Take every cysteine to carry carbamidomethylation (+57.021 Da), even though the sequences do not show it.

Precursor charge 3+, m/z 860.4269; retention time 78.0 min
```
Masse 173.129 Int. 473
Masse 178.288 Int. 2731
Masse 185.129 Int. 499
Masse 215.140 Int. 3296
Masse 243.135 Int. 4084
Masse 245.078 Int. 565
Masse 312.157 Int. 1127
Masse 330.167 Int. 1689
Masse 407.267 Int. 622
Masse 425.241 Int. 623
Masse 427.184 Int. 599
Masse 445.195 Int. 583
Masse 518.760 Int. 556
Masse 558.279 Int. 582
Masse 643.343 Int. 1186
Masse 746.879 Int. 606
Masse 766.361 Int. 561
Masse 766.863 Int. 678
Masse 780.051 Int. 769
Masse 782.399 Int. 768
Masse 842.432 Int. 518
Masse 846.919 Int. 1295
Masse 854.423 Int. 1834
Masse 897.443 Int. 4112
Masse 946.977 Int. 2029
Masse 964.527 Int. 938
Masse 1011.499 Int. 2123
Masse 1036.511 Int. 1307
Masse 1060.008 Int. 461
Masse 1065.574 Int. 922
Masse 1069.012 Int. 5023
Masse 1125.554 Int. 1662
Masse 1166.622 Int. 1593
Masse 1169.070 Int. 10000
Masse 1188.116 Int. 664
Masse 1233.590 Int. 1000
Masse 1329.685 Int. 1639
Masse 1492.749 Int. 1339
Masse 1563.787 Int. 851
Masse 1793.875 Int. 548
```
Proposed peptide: LESLDEVTEAYYTTGHYSIFIK
Posterior probability: 99%
Cleavages seen: 15 of 21; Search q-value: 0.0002; Source protein: Regulatory protein AsnC (asnC, P0ACI8); Protein positions: 89-110; Protein's organism: Escherichia coli; Neutral mass: 2578.259 Da; Order not shown by the fragments: G15-I19, F20-K22
Interpreted peaks:
407.267 → y3+
964.527 → y8+
1065.574 → y9+
1166.622 → y10+
1329.685 → y11+
1492.749 → y12+
746.879 → y12++
1563.787 → y13+
782.399 → y13++
846.919 → y14++
1793.875 → y15+
897.443 → y15++
946.977 → y16++
1011.499 → y17++
1069.012 → y18++
1125.554 → y19++
1169.070 → y20++
1233.590 → y21++
243.135 → b2+
330.167 → b3+
558.279 → b5+
1060.008 → y18-H2O++
312.157 → b3-H2O+
425.241 → b4-H2O+
215.140 → a2+
854.423 → precursor-H2O+++
245.078 → int DE
445.195 → int ESLD

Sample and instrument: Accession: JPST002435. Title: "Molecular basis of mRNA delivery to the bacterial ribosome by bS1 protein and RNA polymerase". The biological source of the sample is Escherichia coli. Sample details: fraction: peptide SEC fraction 8. Digested with trypsin. Tandem mass spectra were obtained on Orbitrap Fusion Lumos by means of HCD fragmentation.